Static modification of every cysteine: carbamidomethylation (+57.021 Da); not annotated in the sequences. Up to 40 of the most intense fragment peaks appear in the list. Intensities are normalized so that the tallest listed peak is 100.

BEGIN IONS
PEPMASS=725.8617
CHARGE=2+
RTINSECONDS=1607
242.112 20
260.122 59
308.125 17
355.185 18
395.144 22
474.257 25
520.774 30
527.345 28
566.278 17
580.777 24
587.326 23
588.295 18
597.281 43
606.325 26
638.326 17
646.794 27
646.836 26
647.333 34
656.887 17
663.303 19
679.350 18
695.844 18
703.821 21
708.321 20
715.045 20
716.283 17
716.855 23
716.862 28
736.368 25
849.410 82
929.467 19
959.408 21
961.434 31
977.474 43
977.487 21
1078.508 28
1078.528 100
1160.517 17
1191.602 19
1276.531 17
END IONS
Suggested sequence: TGTLTQNEMTVQK (confidence 99%)
Modified residues: none
Precursor error: -3.1 ppm
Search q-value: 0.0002
Protein: Potassium-transporting ATPase ATP-binding subunit (NEF87_001458, A0ABY6HNT4)
Fragment assignments: b3-H2O (242.112), b3 (260.122), b5 (474.257), y5 (606.325), y11-NH3^2+ (638.326), y11^2+ (646.836), y11^2+ isotope (647.333), parent-H2O^2+ (716.862), y7 (849.410), b9-NH3 (959.408), y8 (977.474), y9 (1078.528), y10 (1191.602)

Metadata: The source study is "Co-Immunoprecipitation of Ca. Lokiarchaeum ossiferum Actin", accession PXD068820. The biological material was derived from Candidatus Lokiarchaeum ossiferum. Recorded for this sample: material: formaldehyde-crosslinked cell lysate; treatment: IgG beads (control); extract: immunoprecipitation, on-bead digest. Protease: trypsin. Source instrument: timsTOF HT.